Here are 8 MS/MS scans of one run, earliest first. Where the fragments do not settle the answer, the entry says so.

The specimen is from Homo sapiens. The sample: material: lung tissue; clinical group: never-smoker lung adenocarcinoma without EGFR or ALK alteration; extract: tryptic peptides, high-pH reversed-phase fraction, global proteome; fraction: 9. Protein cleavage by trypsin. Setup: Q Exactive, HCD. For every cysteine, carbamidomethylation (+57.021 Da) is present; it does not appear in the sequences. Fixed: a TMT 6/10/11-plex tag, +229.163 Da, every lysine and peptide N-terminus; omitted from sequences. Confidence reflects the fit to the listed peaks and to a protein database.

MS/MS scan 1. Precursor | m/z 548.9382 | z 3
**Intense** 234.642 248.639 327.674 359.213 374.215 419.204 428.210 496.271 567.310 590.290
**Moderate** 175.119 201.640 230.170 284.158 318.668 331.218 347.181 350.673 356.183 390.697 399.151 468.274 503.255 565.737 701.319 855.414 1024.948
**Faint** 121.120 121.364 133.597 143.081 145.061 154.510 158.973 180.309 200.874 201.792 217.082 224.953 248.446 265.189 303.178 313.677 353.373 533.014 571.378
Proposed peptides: no confident match
Some peaks fit a peptide that may have been co-isolated: EHASGSGAQSEAAGR/3 at m/z 548.60, with 175.119 y1, 303.178 y3, 374.215 y4, 496.271 b2, 503.255 y5, 567.310 b3, 590.290 y6, 855.414 b7

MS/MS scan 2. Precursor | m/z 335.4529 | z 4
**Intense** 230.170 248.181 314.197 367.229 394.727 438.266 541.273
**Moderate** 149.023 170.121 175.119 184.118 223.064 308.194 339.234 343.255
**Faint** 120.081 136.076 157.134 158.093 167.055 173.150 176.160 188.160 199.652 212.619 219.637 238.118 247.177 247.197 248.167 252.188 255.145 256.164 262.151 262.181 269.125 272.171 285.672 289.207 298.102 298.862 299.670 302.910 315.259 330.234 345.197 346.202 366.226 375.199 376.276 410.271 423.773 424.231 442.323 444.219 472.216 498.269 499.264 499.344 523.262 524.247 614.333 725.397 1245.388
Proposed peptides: no peptide assigned

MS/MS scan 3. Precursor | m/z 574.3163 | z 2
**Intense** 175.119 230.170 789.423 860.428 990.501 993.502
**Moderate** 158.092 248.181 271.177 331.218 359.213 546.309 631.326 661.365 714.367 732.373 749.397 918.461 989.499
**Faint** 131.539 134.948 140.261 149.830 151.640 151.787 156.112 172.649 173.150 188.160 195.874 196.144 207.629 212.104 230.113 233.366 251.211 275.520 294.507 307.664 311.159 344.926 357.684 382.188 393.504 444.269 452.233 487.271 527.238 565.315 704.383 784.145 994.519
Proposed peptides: {"EQSGTQIR": 0.90}
Peak annotations: 175.119 y1, 661.365 y6, 789.423 y7, 359.213 b1, 487.271 b2, 631.326 b4, 732.373 b5, 860.428 b6, 158.092 y1-NH3, 271.177 y2-NH3, 714.367 b5-H2O, 331.218 a1, 546.309 a3, 704.383 a5, 565.315 parent-H2O^2, 212.104 TQ-H2O internal, 230.113 TQ internal, 230.170 cleaved tag

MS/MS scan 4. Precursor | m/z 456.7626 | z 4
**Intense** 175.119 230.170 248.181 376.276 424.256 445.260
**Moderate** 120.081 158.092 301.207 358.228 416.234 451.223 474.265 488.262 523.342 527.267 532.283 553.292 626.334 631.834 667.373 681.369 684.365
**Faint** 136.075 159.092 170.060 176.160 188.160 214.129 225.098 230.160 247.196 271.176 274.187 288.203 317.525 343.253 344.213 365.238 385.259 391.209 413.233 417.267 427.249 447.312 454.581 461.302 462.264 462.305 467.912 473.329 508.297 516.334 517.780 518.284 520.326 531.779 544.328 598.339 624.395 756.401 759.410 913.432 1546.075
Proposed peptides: not identified

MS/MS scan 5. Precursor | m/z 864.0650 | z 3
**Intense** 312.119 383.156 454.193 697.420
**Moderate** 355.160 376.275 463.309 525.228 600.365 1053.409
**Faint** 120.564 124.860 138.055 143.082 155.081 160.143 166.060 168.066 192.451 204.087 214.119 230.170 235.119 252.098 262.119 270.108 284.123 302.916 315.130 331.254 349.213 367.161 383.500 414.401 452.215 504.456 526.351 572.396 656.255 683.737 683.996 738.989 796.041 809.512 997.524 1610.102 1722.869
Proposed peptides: no peptide assigned

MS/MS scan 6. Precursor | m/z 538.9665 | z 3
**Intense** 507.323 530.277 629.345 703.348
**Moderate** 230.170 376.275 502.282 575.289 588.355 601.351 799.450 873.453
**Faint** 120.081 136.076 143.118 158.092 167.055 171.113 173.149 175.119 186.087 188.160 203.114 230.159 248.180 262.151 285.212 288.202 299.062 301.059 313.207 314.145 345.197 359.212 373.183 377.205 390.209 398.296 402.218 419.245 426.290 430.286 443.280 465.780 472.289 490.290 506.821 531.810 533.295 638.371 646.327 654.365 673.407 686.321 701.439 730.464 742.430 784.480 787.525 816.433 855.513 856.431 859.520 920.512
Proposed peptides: no peptide assigned

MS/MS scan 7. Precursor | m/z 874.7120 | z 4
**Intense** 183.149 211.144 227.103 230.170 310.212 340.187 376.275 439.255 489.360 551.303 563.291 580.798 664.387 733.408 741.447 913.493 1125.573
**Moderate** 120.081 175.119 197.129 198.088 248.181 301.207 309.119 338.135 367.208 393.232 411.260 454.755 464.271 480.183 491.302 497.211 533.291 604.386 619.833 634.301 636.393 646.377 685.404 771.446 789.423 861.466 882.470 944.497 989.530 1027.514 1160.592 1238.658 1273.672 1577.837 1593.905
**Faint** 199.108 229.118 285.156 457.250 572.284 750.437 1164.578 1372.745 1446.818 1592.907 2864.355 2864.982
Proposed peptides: unidentified

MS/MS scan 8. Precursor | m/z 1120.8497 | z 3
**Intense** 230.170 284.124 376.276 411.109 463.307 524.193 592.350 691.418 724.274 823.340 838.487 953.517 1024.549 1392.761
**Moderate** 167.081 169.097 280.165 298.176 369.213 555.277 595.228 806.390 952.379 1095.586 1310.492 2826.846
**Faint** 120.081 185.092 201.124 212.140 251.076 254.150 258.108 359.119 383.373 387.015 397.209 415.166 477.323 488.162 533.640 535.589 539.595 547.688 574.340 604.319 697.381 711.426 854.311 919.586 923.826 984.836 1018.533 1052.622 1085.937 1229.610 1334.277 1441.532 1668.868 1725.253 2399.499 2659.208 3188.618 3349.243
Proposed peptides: no reliable match